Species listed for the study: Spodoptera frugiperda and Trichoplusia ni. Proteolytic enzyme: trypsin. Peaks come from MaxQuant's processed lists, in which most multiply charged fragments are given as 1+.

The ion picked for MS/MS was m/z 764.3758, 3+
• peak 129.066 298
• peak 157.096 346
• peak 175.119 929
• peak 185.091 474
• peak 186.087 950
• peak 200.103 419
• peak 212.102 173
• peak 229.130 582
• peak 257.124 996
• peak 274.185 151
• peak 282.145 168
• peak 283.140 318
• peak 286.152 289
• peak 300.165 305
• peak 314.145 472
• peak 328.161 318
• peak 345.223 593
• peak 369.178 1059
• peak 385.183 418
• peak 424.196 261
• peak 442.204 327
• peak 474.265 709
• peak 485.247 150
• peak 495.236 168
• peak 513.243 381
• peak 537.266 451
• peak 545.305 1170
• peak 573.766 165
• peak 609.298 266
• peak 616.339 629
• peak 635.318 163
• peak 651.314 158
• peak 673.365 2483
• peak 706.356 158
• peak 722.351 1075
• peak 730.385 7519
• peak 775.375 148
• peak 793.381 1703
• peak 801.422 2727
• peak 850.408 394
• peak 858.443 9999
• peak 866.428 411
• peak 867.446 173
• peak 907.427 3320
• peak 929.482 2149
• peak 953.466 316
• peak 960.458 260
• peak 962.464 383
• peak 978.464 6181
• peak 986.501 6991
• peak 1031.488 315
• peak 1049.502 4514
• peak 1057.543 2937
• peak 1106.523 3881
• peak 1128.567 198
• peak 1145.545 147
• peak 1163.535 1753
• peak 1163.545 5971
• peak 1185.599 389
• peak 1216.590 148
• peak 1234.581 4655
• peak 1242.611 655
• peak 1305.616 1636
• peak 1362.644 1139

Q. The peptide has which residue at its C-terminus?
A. It is arginine (R).

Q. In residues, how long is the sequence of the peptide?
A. Residues: 30.

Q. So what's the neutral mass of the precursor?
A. 2290.106 Da. Working: subtract the proton mass 1.00728 from the m/z, then multiply by 3.

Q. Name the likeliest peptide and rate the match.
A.
* SPPSPAGGAAGGAAGGAAGAGAGGAAEAVR	confident

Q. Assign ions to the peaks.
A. 175.12 is y1; 274.19 is y2; 345.22 is y3; 474.27 is y4; 545.31 is y5; 616.34 is y6; 673.37 is y7; 730.39 is y8; 801.42 is y9; 858.44 is y10; 929.48 is y11; 986.50 is y12; 1057.54 is y13; 1128.57 is y14; 1185.60 is y15; 1242.61 is y16; 185.09 is b2; 282.15 is b3; 369.18 is b4; 537.27 is b6; 651.31 is b8; 722.35 is b9; 793.38 is b10; 850.41 is b11; 907.43 is b12; 978.46 is b13; 1049.50 is b14; 1106.52 is b15; 1163.55 is b16; 1234.58 is b17; 1305.62 is b18; 1362.64 is b19; 300.17 is y6-NH3 2+; 485.25 is y12-NH3 2+; 953.47 is y26-NH3 2+; 775.38 is b10-H2O; 960.46 is b13-H2O; 1031.49 is b14-H2O; 1145.55 is b16-H2O; 157.10 is a2; 129.07 is int. AG; 186.09 is int. AGG; 200.10 is int. GAA; 257.12 is int. AGGA; 283.14 is int. PAGG

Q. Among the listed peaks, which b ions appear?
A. b2, b3, b4, b6, b8, b9, b10, b11, b12, b13, b14, b15, b16, b17, b18 and b19.

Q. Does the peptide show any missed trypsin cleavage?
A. Missed sites: 0.

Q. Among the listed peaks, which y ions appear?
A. y1, y2, y3, y4, y5, y6, y7, y8, y9, y10, y11, y12, y13, y14, y15 and y16.

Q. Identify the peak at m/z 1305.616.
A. The m/z 1305.616 peak is b18, meaning the first 18 residues (SPPSPAGGAAGGAAGGAA), charge 1+.